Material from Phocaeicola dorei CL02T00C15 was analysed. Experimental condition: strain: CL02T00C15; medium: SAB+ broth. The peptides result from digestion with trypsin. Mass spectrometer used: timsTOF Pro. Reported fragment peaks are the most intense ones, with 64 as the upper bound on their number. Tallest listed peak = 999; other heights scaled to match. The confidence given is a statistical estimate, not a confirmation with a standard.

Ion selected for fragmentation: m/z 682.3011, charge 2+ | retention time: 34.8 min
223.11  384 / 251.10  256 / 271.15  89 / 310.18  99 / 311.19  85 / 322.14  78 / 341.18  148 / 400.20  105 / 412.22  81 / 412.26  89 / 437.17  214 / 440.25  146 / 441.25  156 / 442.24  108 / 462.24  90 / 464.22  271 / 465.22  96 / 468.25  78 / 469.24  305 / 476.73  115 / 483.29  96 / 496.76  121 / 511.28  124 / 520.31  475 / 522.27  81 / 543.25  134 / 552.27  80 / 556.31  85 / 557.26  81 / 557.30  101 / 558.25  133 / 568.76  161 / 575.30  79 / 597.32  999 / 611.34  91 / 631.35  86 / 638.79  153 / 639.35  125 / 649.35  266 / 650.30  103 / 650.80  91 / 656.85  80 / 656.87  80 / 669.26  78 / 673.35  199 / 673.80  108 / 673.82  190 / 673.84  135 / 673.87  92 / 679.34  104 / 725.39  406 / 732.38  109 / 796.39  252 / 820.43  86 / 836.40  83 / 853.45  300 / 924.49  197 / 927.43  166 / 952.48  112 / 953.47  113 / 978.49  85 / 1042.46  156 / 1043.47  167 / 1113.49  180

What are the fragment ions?
m/z 310.18: y2
m/z 520.31: y4
m/z 649.35: y5
m/z 796.39: y6
m/z 927.43: y7
m/z 464.22: y7++
m/z 1042.46: y8
m/z 1113.49: y9
m/z 557.26: y9++
m/z 638.79: y10++
m/z 251.10: b2
m/z 322.14: b3
m/z 437.17: b4
m/z 631.35: y5-H2O
m/z 223.11: a2
m/z 650.30: precursor-CH4SO++
m/z 1043.47: y8 isotope

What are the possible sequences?
SYADMM[+15.9949]EPIYK, probability 0.98